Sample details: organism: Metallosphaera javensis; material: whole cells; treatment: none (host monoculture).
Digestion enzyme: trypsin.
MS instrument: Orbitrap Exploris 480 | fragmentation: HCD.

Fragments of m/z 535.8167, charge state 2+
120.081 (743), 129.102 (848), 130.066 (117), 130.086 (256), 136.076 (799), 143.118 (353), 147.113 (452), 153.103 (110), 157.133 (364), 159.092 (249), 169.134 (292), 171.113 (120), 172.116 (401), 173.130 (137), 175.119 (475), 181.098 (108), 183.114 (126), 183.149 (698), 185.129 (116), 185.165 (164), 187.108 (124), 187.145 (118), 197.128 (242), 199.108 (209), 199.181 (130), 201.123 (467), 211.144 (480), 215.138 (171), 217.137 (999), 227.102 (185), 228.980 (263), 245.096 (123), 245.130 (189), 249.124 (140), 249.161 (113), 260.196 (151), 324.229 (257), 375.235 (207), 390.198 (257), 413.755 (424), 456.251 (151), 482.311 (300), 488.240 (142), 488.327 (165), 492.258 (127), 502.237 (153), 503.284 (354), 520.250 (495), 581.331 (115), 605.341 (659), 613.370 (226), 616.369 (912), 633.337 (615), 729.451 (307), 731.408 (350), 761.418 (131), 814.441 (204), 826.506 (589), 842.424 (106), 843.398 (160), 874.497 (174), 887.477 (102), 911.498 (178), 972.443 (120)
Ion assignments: y1-H2O = 129.102, y1-NH3 = 130.086, y1 = 147.113, a2 = 217.137, b2 = 245.130, IPI internal = 324.229, y4 = 390.198, y8 2+ = 413.755, y5 = 503.284, y6 = 616.369, y7 = 729.451, y8 = 826.506
What it could be:
#1 MIPIILGGEK: 99%
Calculated mass: 1069.6206 Da; Error: -1.6 ppm; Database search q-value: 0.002; Precursor neutral mass: 1069.619 Da